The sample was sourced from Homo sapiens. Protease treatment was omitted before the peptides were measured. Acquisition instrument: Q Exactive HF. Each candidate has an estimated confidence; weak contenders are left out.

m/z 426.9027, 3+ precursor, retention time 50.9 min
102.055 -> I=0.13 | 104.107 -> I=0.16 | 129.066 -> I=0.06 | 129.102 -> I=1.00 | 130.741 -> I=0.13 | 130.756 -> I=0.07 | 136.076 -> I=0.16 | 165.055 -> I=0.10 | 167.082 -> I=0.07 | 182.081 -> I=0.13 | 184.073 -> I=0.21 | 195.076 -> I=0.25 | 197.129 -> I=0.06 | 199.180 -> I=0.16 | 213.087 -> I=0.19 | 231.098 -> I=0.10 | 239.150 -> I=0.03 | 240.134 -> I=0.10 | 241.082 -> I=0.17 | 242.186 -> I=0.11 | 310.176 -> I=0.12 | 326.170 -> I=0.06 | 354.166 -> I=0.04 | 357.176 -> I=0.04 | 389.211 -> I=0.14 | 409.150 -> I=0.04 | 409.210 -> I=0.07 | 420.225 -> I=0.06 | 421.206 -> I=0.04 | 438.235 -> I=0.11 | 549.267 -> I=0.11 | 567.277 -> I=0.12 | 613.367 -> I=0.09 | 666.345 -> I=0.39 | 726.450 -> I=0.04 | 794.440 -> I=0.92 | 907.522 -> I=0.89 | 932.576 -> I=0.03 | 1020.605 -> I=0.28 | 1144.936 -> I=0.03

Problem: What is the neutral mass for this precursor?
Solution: The neutral mass is 1277.686 Da, from (m/z − 1.00728) × 3.

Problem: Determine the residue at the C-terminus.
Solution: Y = tyrosine.

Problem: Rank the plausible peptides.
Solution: EEILKVEQKY
Confidence in the match: confident, 99%

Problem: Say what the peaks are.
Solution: 182.081 -> y1 | 310.176 -> y2 | 438.235 -> y3 | 567.277 -> y4 | 666.345 -> y5 | 794.440 -> y6 | 907.522 -> y7 | 1020.605 -> y8 | 420.225 -> y3-18 | 421.206 -> y3-17 | 549.267 -> y4-18 | 389.211 -> y6-17^2 | 241.082 -> b2-18 | 354.166 -> b3-18 | 102.055 -> a1 | 231.098 -> a2 | 242.186 -> int(LK) | 357.176 -> int(VEQ) | 136.076 -> imm. Y

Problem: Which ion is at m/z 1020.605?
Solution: The ion at m/z 1020.605 is y8, corresponding to the last 8 residues (ILKVEQKY), charge 1+.